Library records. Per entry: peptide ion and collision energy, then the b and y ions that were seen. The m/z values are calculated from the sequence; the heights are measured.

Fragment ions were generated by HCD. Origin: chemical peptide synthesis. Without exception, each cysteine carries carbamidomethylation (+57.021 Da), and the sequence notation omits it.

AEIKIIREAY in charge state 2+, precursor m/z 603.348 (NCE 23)
182.081; 10 (y1+)
201.087; 22 (b2+)
314.171; 10 (b3+)
412.771; 5 (b7++)
442.266; 7 (b4+)
446.766; 21 (y7++)
477.293; 8 (b8++)
503.308; 100 (y8++)
512.811; 44 (b9++)
538.262; 13 (y4+)
555.350; 19 (b5+)
567.830; 7 (y9++)
651.346; 39 (y5+)
668.434; 7 (b6+)
764.430; 62 (y6+)
824.535; 5 (b7+)
892.525; 36 (y7+)
1005.609; 8 (y8+)
1024.615; 3 (b9+)

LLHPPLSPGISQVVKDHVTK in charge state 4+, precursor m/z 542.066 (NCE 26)
147.113; 2 (y1+)
227.175; 2 (b2+)
248.160; 3 (y2+)
336.216; 4 (b6++)
364.234; 8 (b3+)
379.732; 9 (b7++)
456.769; 1 (b9++)
461.287; 1 (b4+)
469.937; 100 (y13+++)
484.288; 2 (y4+)
498.947; 12 (y14+++)
558.340; 4 (b5+)
570.822; 7 (y10++)
599.315; 2 (y5+)
601.344; 6 (y17+++)
627.364; 6 (y11++)
647.030; 2 (y18+++)
655.875; 21 (y12++)
671.424; 14 (b6+)
684.725; 1 (y19+++)
704.401; 66 (y13++)
727.410; 2 (y6+)
747.917; 10 (y14++)
758.456; 22 (b7+)
826.478; 2 (y7+)
901.512; 2 (y17++)
912.530; 1 (b9+)

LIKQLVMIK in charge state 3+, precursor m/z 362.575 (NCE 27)
147.113; 83 (y1+)
196.122; 3 (y3++)
227.175; 14 (b2+)
245.657; 3 (y4++)
260.197; 53 (y2+)
298.710; 2 (b5++)
355.270; 6 (b3+)
391.237; 100 (y3+)
430.275; 67 (y7++)
483.329; 44 (b4+)
486.817; 26 (y8++)
490.306; 43 (y4+)
596.413; 31 (b5+)
603.390; 26 (y5+)
695.481; 4 (b6+)
731.448; 50 (y6+)
826.522; 3 (b7+)
859.543; 9 (y7+)

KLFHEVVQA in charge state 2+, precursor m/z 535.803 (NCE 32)
218.114; 44 (y2+)
242.186; 4 (b2+)
263.660; 1 (b4++)
317.182; 11 (y3+)
328.182; 35 (b5++)
377.716; 74 (b6++)
389.255; 6 (b3+)
427.250; 52 (b7++)
491.279; 34 (b8++)
526.314; 21 (b4+)
655.356; 40 (b5+)
682.352; 4 (y6+)
754.425; 93 (b6+)
829.420; 2 (y7+)
853.493; 100 (b7+)
942.504; 1 (y8+)
981.552; 4 (b8+)

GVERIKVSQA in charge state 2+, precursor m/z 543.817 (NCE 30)
157.097; 18 (b2+)
218.114; 36 (y2+)
305.146; 45 (y3+)
391.748; 18 (b7++)
401.251; 18 (y7++)
404.214; 9 (y4+)
435.264; 18 (b8++)
442.241; 27 (b4+)
499.293; 45 (b9++)
532.309; 9 (y5+)
555.325; 36 (b5+)
683.420; 64 (b6+)
782.488; 100 (b7+)
869.520; 36 (b8+)
930.537; 9 (y8+)

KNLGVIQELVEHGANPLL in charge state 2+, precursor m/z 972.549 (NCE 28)
132.102; 1 (y1+)
245.186; 6 (y2+)
342.239; 50 (y3+)
356.229; 11 (b3+)
413.251; 5 (b4+)
456.282; 11 (y4+)
512.319; 25 (b5+)
584.340; 4 (y6+)
625.403; 21 (b6+)
680.883; 6 (b12++)
709.394; 6 (b13++)
721.399; 19 (y7+)
744.912; 16 (b14++)
753.462; 9 (b7+)
801.934; 100 (b15++)
850.442; 42 (y8+)
882.504; 7 (b8+)
907.002; 63 (b17++)
908.502; 3 (y17++)
949.510; 16 (y9+)
995.588; 9 (b9+)
1062.594; 7 (y10+)
1094.657; 12 (b10+)
1191.637; 9 (y11+)
1223.699; 9 (b11+)
1319.695; 11 (y12+)
1360.758; 7 (b12+)
1432.779; 13 (y13+)
1488.817; 3 (b14+)
1602.860; 3 (b15+)

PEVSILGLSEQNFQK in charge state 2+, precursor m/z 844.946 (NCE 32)
147.113; 4 (y1+)
227.103; 100 (b2+)
275.171; 6 (y2+)
326.171; 58 (b3+)
413.203; 37 (b4+)
422.240; 10 (y3+)
526.287; 18 (b5+)
536.283; 14 (y4+)
639.371; 8 (b6+)
664.341; 13 (y5+)
696.393; 4 (b7+)
793.384; 12 (y6+)
809.477; 3 (b8+)
880.416; 38 (y7+)
993.500; 16 (y8+)
1050.521; 94 (y9+)
1163.605; 60 (y10+)
1276.690; 12 (y11+)
1363.722; 21 (y12+)
1462.790; 9 (y13+)

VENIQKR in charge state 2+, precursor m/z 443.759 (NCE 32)
175.119; 69 (y1+)
229.118; 30 (b2+)
272.682; 2 (y4++)
303.214; 19 (y2+)
329.703; 15 (y5++)
343.161; 12 (b3+)
394.225; 24 (y6++)
431.272; 36 (y3+)
544.357; 24 (y4+)
658.399; 100 (y5+)
787.442; 53 (y6+)

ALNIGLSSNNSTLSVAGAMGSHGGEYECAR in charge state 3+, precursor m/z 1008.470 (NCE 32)
175.119; 10 (y1+)
185.128; 39 (b2+)
246.156; 3 (y2+)
299.171; 100 (b3+)
406.187; 12 (y3+)
412.255; 10 (b4+)
469.277; 18 (b5+)
535.229; 6 (y4+)
539.722; 8 (y9++)
582.361; 7 (b6+)
583.238; 2 (y10++)
611.749; 5 (y11++)
669.393; 2 (b7+)
677.269; 7 (y12++)
698.293; 15 (y5+)
712.788; 6 (y13++)
741.298; 16 (y14++)
776.817; 21 (y15++)
826.351; 11 (y16++)
827.335; 6 (y6+)
869.867; 22 (y17++)
884.357; 12 (y7+)
926.409; 18 (y18++)
941.378; 47 (y8+)
976.933; 11 (y19++)
1020.449; 14 (y20++)
1077.471; 12 (y21++)
1078.437; 25 (y9+)
1134.492; 12 (y22++)
1165.469; 12 (y10+)
1178.008; 19 (y23++)
1221.524; 36 (y24++)
1222.491; 55 (y11+)
1278.066; 9 (y25++)
1306.577; 34 (y26++)
1353.531; 24 (y12+)
1363.119; 4 (y27++)
1420.140; 2 (y28++)
1424.568; 12 (y13+)
1481.590; 39 (y14+)
1552.627; 45 (y15+)
1651.695; 11 (y16+)
1738.727; 25 (y17+)
1851.811; 6 (y18+)
1952.859; 3 (y19+)

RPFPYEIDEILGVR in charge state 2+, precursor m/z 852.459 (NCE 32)
175.119; 71 (y1+)
254.161; 18 (b2+)
274.187; 4 (y2+)
331.209; 10 (y3+)
401.230; 10 (b3+)
444.293; 6 (y4+)
509.753; 4 (b8++)
557.377; 39 (y5+)
574.275; 16 (b9++)
630.817; 8 (b10++)
652.348; 12 (y11++)
661.346; 2 (b5+)
686.420; 100 (y6+)
715.869; 2 (b12++)
725.882; 4 (y12++)
774.409; 4 (y13++)
790.388; 20 (b6+)
801.446; 8 (y7+)
903.472; 6 (b7+)
914.531; 18 (y8+)
1018.499; 67 (b8+)
1043.573; 6 (y9+)
1147.542; 37 (b9+)
1206.636; 4 (y10+)
1260.626; 18 (b10+)
1303.689; 27 (y11+)
1373.710; 14 (b11+)
1430.731; 14 (b12+)
1450.758; 12 (y12+)
1529.800; 12 (b13+)
1547.810; 39 (y13+)